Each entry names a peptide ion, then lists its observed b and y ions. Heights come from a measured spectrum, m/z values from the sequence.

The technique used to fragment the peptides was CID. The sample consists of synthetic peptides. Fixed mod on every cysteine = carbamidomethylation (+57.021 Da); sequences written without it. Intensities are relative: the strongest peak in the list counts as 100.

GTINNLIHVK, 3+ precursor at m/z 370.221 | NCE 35
159.08 13 b2
305.21 1 y5²⁺
362.23 4 y6²⁺
383.24 2 y3
419.25 30 y7²⁺
475.79 100 y8²⁺
481.77 3 b9²⁺
496.32 6 y4
500.25 2 b5
526.32 4 y9²⁺

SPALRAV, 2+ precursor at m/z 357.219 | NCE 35
118.09 2 y1
185.09 24 b2
189.12 3 y2
256.13 13 b3
263.16 2 b5²⁺
265.18 9 y5²⁺
298.68 7 b6²⁺
313.70 100 y6²⁺
345.22 16 y3
369.21 3 b4
458.31 30 y4
525.31 4 b5
529.35 74 y5
596.35 5 b6
626.40 2 y6

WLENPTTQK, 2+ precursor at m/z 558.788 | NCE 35
275.17 2 y2
300.17 24 b2
376.22 6 y3
429.21 11 b3
465.75 1 y8²⁺
477.27 2 y4
543.26 9 b4
574.32 24 y5
688.36 32 y6
741.36 3 b6
817.41 100 y7
842.40 1 b7
930.49 9 y8
970.46 2 b8

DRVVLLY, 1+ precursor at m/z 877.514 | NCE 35
272.14 2 b2
371.20 1 b3
470.27 3 b4
583.36 11 b5
696.44 41 b6
762.49 100 y6

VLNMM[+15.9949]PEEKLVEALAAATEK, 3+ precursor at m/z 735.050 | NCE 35
213.16 1 b2
276.16 4 y2
327.20 4 b3
377.20 23 y3
387.72 1 y8²⁺
448.24 41 y4
452.24 3 y9²⁺
458.24 4 b4
501.78 5 y10²⁺
519.28 70 y5
544.76 9 b9²⁺
558.32 4 y11²⁺
590.31 96 y6
601.30 39 b10²⁺
605.28 28 b5
622.37 19 y12²⁺
650.84 52 b11²⁺
686.89 15 y13²⁺
702.33 10 b6
703.40 49 y7
715.36 33 b12²⁺
751.41 87 y14²⁺
774.44 46 y8
799.94 22 y15²⁺
807.42 86 b14²⁺
831.37 19 b7
842.94 100 b15²⁺
873.45 23 y16²⁺
878.45 63 b16²⁺
903.48 63 y9
913.97 58 b17²⁺
938.97 15 y17²⁺
960.42 10 b8
964.50 18 b18²⁺
995.99 34 y18²⁺
1002.55 22 y10
1029.02 6 b19²⁺
1052.54 5 y19²⁺
1088.51 6 b9
1115.63 4 y11
1201.60 11 b10
1243.73 1 y12
1300.66 6 b11